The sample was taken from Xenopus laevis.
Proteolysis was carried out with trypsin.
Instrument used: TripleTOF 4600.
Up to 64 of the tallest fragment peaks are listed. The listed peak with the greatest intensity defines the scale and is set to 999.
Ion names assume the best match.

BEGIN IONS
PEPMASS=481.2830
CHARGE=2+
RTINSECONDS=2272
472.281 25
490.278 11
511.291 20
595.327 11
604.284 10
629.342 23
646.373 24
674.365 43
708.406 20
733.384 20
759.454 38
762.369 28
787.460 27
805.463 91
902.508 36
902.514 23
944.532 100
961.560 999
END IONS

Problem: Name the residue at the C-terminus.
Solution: Arginine, R.

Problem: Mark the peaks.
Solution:
595.327 y5
708.406 y6
805.463 y7
511.291 b5
674.365 b6
787.460 b7
490.278 y4-H2O
646.373 a6
759.454 a7
472.281 precursor-H2O++
961.560 precursor

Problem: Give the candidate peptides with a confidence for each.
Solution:
- RPLSGYLR, almost certain, 99%

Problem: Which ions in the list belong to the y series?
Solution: y5, y6 and y7.

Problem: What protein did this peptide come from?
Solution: Transcription factor A, mitochondrial (tfam.L, Q91634), residues 83 to 90; it is shared, with other genes numbering 1.

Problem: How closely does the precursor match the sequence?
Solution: That is an error of +1.0 ppm, since the calculated m/z is 481.2825.

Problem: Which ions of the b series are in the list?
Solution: b5, b6 and b7.